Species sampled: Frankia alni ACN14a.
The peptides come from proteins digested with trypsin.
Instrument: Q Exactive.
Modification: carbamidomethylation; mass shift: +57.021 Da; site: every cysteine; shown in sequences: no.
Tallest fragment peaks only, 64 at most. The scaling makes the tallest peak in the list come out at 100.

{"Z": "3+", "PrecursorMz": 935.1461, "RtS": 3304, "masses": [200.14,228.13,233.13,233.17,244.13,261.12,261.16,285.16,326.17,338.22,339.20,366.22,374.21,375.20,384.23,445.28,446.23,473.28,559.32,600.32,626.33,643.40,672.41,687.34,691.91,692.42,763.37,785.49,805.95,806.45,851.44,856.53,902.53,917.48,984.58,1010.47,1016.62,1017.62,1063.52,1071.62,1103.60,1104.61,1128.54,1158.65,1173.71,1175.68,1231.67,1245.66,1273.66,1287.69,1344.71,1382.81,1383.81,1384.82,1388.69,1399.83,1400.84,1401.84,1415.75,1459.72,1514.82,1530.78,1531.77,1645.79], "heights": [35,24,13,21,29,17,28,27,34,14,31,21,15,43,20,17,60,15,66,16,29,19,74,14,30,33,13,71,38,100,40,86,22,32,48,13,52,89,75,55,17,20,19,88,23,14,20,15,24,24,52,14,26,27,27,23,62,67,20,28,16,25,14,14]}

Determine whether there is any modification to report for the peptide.
None.

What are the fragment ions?
y3 +AER: 375.20
y4 +A: 446.23
y5 +L: 559.32
y6 +L: 672.41
y7 +L: 785.49
y8 +A: 856.53
y9 +Q: 984.58
y10 +S: 1071.62
y11 +S: 1158.65
y12 +E: 1287.69
y13 +G: 1344.71
y14 +A: 1415.75
y15 +D: 1530.78
b2 +FL: 261.16
b5 +VEH: 626.33
b8 +PGA: 851.44
b10 +PD: 1063.52
b12 +PL: 1273.66
b13 +D: 1388.69
b14 +A: 1459.72
b16 +GE: 1645.79
a2: 233.17
a12: 1245.66
int(DPL): 326.17

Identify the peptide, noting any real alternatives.
FLVEHPGAPDPLDAGESSQALLLAAER (99%)

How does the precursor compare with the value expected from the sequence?
The error is -0.8 ppm relative to the theoretical m/z of 935.1469.

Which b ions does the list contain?
b2, b5, b8, b10, b12, b13, b14 and b16.

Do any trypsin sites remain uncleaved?
No, none.